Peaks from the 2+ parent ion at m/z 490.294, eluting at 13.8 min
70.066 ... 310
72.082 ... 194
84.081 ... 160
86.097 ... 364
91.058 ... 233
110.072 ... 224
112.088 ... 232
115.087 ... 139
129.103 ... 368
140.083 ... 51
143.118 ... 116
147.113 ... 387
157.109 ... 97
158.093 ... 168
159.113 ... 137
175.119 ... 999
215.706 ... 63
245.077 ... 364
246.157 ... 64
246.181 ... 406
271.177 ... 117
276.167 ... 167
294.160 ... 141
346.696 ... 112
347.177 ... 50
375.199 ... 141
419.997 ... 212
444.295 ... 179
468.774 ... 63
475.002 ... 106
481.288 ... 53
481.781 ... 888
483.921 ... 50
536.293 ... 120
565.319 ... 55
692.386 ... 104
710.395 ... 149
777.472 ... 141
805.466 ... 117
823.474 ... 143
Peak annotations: 175.119 = y1; 444.295 = y4; 710.395 = y6; 823.474 = y7; 536.293 = b4; 692.386 = b6; 346.696 = b6++; 805.466 = b7; 157.109 = y1-H2O; 158.093 = y1-NH3; 271.177 = y2-NH3; 777.472 = a7; 481.288 = p-H2O++; 481.781 = p-NH3++; 72.082 = V immonium; 86.097 = L/I immonium; 110.072 = H immonium; 112.088 = R-NH3 immonium
Matches:
1. RLHEVGLR - 0.99
Theoretical neutral mass: 978.5723 Da
Intensity explained: 54%
Bonds covered: 5 of 7
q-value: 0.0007
Protein: Acyl-CoA ligase (FRAAL5525, Q0REF2)
Protein's organism: Frankia alni

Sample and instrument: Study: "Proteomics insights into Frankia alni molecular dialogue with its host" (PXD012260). Sample species: Frankia alni ACN14a. Recorded for this sample: strain: ACN14a. Proteolysis was carried out with trypsin. Instrument = Q Exactive.